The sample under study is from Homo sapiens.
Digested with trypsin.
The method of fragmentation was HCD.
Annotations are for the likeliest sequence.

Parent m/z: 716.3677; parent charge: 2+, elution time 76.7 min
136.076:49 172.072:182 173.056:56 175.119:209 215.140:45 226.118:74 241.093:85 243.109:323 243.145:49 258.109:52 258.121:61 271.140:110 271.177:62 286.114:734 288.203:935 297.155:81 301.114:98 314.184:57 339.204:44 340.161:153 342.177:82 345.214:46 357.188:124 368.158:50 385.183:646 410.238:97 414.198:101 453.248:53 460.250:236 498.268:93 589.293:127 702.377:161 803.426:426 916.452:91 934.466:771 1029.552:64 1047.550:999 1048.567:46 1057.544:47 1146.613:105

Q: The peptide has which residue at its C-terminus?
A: Arginine, i.e. R.

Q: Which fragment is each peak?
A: [(175.119, "y1 +R"), (288.203, "y2 +I"), (460.250, "y4 +GD"), (589.293, "y5 +E"), (702.377, "y6 +L"), (803.426, "y7 +T"), (934.466, "y8 +M"), (1047.550, "y9 +L"), (1146.613, "y10 +V"), (172.072, "b2 +[Carbamyl]-AG"), (286.114, "b3 +N"), (385.183, "b4 +V"), (498.268, "b5 +L"), (271.177, "y2-NH3"), (916.452, "y8-H2O"), (368.158, "b4-NH3"), (258.121, "a3"), (357.188, "a4"), (173.056, "internal GD"), (215.140, "internal TL"), (271.140, "internal GNV")]

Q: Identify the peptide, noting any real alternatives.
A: [Carbamyl]-AGNVLMTLEGDIR
Reliability: 99%

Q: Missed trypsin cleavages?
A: No missed sites.

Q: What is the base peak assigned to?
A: m/z 1047.550 is labelled y9, which refers to the last 9 residues (LMTLEGDIR), charge 1+.

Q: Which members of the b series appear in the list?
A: b2, b3, b4 and b5.

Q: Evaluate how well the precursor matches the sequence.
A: The m/z should be 716.3667 in theory, so the error is +1.5 ppm.